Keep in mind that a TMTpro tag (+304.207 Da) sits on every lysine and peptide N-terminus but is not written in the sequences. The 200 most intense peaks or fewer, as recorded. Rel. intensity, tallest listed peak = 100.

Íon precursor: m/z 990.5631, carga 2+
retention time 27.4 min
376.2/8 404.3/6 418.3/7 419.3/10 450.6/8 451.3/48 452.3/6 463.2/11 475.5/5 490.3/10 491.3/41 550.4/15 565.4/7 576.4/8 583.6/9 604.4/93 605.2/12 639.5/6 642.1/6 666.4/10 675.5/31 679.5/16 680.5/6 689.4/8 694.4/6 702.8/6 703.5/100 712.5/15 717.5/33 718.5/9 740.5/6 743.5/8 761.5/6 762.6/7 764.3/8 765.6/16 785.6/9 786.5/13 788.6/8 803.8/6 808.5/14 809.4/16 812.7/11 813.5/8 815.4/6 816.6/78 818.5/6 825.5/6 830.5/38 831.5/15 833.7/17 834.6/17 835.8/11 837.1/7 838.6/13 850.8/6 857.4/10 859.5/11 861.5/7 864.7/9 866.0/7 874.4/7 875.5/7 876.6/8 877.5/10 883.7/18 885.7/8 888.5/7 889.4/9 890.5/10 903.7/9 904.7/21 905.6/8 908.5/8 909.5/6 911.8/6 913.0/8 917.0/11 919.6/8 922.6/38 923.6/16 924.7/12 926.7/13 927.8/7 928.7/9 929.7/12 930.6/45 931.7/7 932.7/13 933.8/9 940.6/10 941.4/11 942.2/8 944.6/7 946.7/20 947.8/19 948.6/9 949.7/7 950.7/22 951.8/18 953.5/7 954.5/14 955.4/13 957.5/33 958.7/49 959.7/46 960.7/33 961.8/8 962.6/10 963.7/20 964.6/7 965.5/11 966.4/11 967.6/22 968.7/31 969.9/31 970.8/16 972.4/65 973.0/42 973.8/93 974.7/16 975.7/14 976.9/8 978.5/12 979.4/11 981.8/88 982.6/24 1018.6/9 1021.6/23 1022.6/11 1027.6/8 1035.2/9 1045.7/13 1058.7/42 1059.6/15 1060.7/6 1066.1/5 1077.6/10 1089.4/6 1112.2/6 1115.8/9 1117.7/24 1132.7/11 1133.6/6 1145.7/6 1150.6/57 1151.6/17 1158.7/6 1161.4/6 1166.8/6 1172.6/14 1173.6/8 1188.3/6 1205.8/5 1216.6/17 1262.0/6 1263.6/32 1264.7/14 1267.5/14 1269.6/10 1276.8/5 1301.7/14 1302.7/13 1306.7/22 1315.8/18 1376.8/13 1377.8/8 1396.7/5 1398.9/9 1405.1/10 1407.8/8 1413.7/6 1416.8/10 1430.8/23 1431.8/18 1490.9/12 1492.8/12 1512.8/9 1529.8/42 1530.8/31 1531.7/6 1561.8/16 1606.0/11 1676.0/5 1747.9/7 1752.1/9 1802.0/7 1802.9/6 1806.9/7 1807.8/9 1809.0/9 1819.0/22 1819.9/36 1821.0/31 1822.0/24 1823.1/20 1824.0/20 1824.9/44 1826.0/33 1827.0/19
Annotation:
451.3	y_1
550.4	y_2
679.5	y_3
808.5	y_4
922.6	y_5
1021.6	y_6
1150.6	y_7
1263.6	y_8
1376.8	y_9
1490.9	y_10
1561.8	y_11
419.3	b_1
490.3	b_2
604.4	b_3
717.5	b_4
830.5	b_5
1058.7	b_7
1172.6	b_8
1301.7	b_9
1430.8	b_10
1529.8	b_11
1132.7	y_7-H2O
1413.7	b_10-NH3
1512.8	b_11-NH3
576.4	a_3
981.8	precursor-H2O++
452.3	y_1 isotope
605.2	b_3 isotope
680.5	y_3 isotope
718.5	b_4 isotope
831.5	b_5 isotope
923.6	y_5 isotope
1022.6	y_6 isotope
1059.6	b_7 isotope
1151.6	y_7 isotope
1173.6	b_8 isotope
1264.7	y_8 isotope
1302.7	b_9 isotope
1377.8	y_9 isotope
1431.8	b_10 isotope
1530.8	b_11 isotope
Assignment: NANLIEVNEEVK
Confidence: 99%
Not ruled out: none found
PTMs: only the fixed ones | Formula: C74[13C]14H148N18[15N]4O28 | Monoisotopic mass: 1979.1185 Da | Intensity explained: 28% | Cleavages seen: 11 of 11 | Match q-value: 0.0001 | Neutral mass: 1979.112 Da | Order not shown by the fragments: none

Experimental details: The sample comes from Homo sapiens. Sample details: strain: HEK293T; material: cultured cells; extract: AHA-labelled newly synthesized proteins, streptavidin enrichment. Protein cleavage by trypsin. Fragmentation was carried out by CID, with Orbitrap Fusion Lumos as the instrument. Fragment tolerance: 0.5 m/z.